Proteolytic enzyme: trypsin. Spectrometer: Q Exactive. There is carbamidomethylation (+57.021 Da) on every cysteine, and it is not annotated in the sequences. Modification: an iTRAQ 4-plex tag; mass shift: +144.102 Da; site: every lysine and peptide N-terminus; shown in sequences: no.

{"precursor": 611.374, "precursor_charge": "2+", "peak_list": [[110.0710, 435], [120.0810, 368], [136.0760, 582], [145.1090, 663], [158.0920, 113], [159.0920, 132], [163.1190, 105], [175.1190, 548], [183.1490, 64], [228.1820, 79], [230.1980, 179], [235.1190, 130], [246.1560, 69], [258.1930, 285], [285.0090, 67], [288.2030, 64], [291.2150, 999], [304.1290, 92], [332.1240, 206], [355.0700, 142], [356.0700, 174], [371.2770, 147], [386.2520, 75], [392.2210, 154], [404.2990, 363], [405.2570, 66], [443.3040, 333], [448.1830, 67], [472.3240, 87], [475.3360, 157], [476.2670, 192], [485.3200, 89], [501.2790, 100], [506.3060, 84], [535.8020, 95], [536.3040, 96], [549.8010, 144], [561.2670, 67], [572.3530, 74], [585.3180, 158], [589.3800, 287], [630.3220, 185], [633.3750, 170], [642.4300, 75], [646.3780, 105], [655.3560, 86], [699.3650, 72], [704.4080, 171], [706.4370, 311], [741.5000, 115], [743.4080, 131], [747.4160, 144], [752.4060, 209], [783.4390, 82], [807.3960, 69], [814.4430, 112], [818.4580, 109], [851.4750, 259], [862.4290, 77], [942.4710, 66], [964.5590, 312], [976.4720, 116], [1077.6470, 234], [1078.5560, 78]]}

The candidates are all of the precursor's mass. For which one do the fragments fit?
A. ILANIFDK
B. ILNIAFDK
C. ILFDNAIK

C, which is ILFDNAIK.

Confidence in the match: 99%
Peak identities: 120.0810 (Imm-F); 145.1090 (intact tag); 230.1980 (a1); 258.1930 (b1); 291.2150 (y1); 371.2770 (b2); 404.2990 (y2); 448.1830 (FDNA internal); 475.3360 (y3); 572.3530 (y4-NH3); 589.3800 (y4); 633.3750 (b4); 704.4080 (y5); 747.4160 (b5); 818.4580 (b6); 851.4750 (y6); 964.5590 (y7)